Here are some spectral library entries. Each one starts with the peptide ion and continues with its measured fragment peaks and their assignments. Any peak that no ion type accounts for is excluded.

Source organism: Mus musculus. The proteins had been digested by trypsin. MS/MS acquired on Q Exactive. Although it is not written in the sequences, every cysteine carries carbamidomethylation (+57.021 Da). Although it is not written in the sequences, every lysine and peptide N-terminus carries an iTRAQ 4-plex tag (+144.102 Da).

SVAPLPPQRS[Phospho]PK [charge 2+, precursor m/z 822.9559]
112.087 4 imm(R-NH3)
145.109 28 whole tag
232.140 45 b1
291.215 20 y1
303.216 20 a2
331.210 64 b2
374.254 21 a3
388.268 40 y2
402.247 100 b3
468.283 19 y7-H3PO4++
499.300 10 b4
584.389 5 a5
612.383 26 b5
773.971 12 parent-H3PO4++
838.502 11 y6-H3PO4
935.552 50 y7-H3PO4
1145.692 46 y9-H3PO4
1159.674 21 b10-H3PO4
1216.728 11 y10-H3PO4
Probability: 0.99

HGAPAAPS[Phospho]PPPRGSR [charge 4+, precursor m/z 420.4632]
110.072 12 imm(H)
112.087 16 imm(R-NH3)
141.102 9 internal AP-CO
145.109 8 whole tag
169.097 11 internal AP
175.119 26 y1
205.616 6 b3++
254.144 7 b4++
265.058 6 internal PS[Phospho]
335.193 37 y6++
374.714 7 y7-H2O++
375.208 10 y7-NH3++
382.232 11 a3
383.720 100 y7++
410.227 89 b3
418.230 30 y8-H3PO4++
457.202 9 b8++
466.757 26 y9-H3PO4++
537.794 9 y11-H3PO4++
555.300 10 y5-NH3
572.326 7 y5
578.317 25 b5
649.350 7 b6
652.353 22 y6-NH3
669.378 7 y6
Probability: 0.99

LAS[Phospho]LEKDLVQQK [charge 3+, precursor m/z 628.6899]
102.055 9 imm(E)
145.109 48 whole tag
230.198 12 a1
258.193 17 b1
291.215 47 y1
398.253 13 b3-H3PO4
402.246 24 y2-NH3
419.273 15 y2
456.793 6 b6-H3PO4++
511.336 5 b4-H3PO4
514.305 100 b7-H3PO4++
529.320 13 y3-H2O
530.304 27 y3-NH3
547.331 15 y3
570.847 21 b8-H3PO4++
573.857 21 y7++
596.031 65 parent-H3PO4+++
646.401 18 y4
684.411 6 b10-H3PO4++
729.429 20 y10-H3PO4++
759.484 20 y5
764.951 20 y11-H3PO4++
874.512 9 y6
Probability: 0.99

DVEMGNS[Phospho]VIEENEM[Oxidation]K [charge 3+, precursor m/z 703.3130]
102.055 21 imm(E)
104.053 51 imm(M)
145.108 57 whole tag
291.214 84 y1
374.252 48 y2-CH4SO
438.252 19 y2
488.246 100 b3
591.293 24 a4
619.291 27 b4
676.309 54 b5
790.347 19 b6
859.368 84 b7-H3PO4
875.419 21 y6-CH4SO
958.440 24 b8-H3PO4
Probability: 0.99

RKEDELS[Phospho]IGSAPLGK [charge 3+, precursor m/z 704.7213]
102.055 6 imm(E)
145.109 24 whole tag
279.691 27 y4++
291.215 32 y1
348.236 74 y2
351.729 5 b3++
400.730 12 b4-NH3++
409.243 94 b4++
461.321 34 y3
473.764 51 b5++
530.302 8 b6++
558.374 100 y4
564.816 69 b7-H3PO4++
621.360 17 b8-H3PO4++
629.409 16 y5
649.868 16 b9-H3PO4++
672.062 26 parent-H3PO4+++
693.385 19 b10-H3PO4++
728.900 14 b11-H3PO4++
773.464 25 y7
817.477 22 b4
Probability: 0.99